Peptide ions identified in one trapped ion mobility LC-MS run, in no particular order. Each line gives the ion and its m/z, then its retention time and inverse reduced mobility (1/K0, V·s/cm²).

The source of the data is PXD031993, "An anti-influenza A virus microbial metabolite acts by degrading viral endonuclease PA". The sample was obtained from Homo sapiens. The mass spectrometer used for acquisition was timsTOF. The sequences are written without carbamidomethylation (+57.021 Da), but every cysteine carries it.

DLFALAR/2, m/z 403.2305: 57.1 min, 1/K0 0.767
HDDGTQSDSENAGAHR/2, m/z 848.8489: 6.3 min, 1/K0 1.062
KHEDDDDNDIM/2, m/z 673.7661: 12.5 min, 1/K0 0.954
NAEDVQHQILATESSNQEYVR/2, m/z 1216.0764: 42.1 min, 1/K0 1.293
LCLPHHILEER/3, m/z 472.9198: 33.8 min, 1/K0 0.825
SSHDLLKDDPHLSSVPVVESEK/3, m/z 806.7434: 38.9 min, 1/K0 1.005
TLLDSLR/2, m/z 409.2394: 44.3 min, 1/K0 0.798
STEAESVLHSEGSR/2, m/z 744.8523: 16.1 min, 1/K0 1.043
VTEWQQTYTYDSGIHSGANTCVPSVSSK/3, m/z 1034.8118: 45.5 min, 1/K0 1.043
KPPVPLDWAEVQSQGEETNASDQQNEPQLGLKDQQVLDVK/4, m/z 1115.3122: 64.7 min, 1/K0 1.038
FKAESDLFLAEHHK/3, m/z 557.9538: 29.1 min, 1/K0 0.858
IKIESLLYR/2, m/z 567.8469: 48.1 min, 1/K0 0.935
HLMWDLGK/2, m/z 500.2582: 43.5 min, 1/K0 0.862
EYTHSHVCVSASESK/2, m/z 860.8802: 8.1 min, 1/K0 1.074
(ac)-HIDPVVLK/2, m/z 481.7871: 30.9 min, 1/K0 0.850
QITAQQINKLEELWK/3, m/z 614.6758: 66.4 min, 1/K0 0.889
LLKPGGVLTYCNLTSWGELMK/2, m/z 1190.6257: 79.1 min, 1/K0 1.315
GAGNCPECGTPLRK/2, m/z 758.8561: 9.9 min, 1/K0 1.009
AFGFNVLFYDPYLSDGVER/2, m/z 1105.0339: 89.4 min, 1/K0 1.244
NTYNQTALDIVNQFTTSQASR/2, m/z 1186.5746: 75.7 min, 1/K0 1.257